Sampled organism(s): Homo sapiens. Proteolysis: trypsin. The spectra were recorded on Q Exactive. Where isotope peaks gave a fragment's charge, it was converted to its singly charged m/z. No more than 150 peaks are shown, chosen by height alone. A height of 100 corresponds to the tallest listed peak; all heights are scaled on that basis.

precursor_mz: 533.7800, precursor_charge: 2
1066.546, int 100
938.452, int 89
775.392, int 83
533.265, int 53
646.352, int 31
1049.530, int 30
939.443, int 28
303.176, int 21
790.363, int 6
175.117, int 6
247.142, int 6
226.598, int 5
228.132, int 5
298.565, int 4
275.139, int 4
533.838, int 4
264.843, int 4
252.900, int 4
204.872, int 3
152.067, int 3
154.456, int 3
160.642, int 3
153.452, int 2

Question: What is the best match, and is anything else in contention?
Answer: KYEITEQR
Assignment confidence: 99%
Alternatives: -

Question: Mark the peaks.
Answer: 175.117 is y1 | 275.139 is b2-NH3 | 303.176 is y2 | 646.352 is y5 | 775.392 is y6 | 938.452 is y7 | 1066.546 is precursor

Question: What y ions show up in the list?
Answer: y1, y2, y5, y6 and y7.

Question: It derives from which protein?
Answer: Large ribosomal subunit protein eL6 (RPL6, Q02878), residues 239 to 246.

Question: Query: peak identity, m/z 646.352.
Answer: Peak at m/z 646.352, assigned y5: the last 5 residues (ITEQR), charge 1+.